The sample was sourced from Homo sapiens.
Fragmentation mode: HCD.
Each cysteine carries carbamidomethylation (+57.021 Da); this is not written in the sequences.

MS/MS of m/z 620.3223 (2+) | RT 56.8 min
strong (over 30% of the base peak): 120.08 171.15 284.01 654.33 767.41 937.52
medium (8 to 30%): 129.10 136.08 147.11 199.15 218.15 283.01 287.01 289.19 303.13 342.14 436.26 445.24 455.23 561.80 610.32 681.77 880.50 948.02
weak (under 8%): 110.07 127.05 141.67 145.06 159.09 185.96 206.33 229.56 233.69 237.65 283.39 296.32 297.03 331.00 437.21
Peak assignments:
* 120.08 = immonium F
* 127.05 = b2-H2O
* 129.10 = y1-H2O
* 145.06 = b2
* 147.11 = y1
* 218.15 = y2
* 289.19 = y3
* 303.13 = b4
* 342.14 = b5-H2O
* 436.26 = y4
* 455.23 = b6-H2O
* 654.33 = y6
* 767.41 = y7
* 880.50 = y8
* 937.52 = y9
Top hit: GSGTGILSMFAAK (high)
Modifications: none
Chemical formula: C54H90N14O17S
Precursor error: -2.3 ppm
Backbone bonds with an ion: 9 of 12
From protein: Protein arginine N-methyltransferase 8 (PRMT8, Q9NR22)
Position in protein: 119-131